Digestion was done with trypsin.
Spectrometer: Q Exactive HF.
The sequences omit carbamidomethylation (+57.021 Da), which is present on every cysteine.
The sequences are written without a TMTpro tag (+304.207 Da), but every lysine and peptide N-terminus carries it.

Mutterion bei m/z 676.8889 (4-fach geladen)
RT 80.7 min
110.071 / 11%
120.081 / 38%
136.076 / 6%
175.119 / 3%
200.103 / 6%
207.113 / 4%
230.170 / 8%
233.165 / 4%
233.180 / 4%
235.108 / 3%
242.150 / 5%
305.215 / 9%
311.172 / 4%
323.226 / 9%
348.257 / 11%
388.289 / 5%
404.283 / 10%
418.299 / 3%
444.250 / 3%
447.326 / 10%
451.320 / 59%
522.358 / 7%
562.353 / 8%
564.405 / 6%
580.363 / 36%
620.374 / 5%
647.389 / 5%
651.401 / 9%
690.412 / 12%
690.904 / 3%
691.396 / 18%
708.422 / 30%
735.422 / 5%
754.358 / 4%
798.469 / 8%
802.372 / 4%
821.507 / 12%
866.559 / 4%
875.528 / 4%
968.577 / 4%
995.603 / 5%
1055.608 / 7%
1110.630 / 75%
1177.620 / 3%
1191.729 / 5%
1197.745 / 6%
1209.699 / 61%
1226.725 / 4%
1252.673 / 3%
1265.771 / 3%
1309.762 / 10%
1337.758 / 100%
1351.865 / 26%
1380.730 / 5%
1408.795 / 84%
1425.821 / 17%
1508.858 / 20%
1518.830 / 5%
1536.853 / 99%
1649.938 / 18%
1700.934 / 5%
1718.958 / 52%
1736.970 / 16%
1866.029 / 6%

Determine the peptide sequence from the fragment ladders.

In neutral form, the 4+ precursor at m/z 676.8889 has a mass of 2703.526 Da.

Series: y; read from: C-terminus; start: water plus a proton (19.018):
y1 451.320: +432.302 = K(+304.21)
y2 580.363: +129.043 = E
y3 708.422: +128.059 = Q
y4 821.507: +113.085 = L/I
y5 968.577: +147.070 = F
y6 1055.608: +87.031 = S
Delta mass, final y ion to intact peptide (MH+): 1648.93 = an unassigned stretch

The b series goes from the N-terminus, and its starting value is a proton (1.007):
b2 866.559: +865.552 = perhaps E + K(+304.21), after taking off the terminal +304.21 (order unknown)
b3 995.603: +129.044 = E
b4 1110.630: +115.027 = D
b5 1209.699: +99.069 = V
b6 1337.758: +128.059 = Q
b7 1408.795: +71.037 = A
b8 1536.853: +128.058 = Q
b9 1649.938: +113.085 = L/I
b10 1736.970: +87.032 = S

Putting the steps together: (865.552 Da)EDVQAQLSFLQEK. This is not a full sequence. Read L as L or I.

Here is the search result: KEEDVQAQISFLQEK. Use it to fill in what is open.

[+304.2071]-K[+304.2071]E accounts for the 865.552 gap (calc. 865.552).
Peptide mass: 2703.526 Da (calculated).

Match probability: 0.99
Peak labels:
  451.320 y1+
  580.363 y2+
  708.422 y3+
  821.507 y4+
  968.577 y5+
  1055.608 y6+
  866.559 b2+
  995.603 b3+
  1110.630 b4+
  1209.699 b5+
  1337.758 b6+
  1408.795 b7+
  1536.853 b8+
  1649.938 b9+
  1736.970 b10+
  562.353 y2-H2O+
  690.412 y3-H2O+
  691.396 y3-NH3+
  1518.830 b8-H2O+
  1718.958 b10-H2O+
  1866.029 b11-H2O+
  1309.762 a6+
  1508.858 a8+
  200.103 internal QA
  207.113 internal SF-CO
  235.108 internal SF
  242.150 internal QI
  120.081 immonium F
  305.215 cleaved tag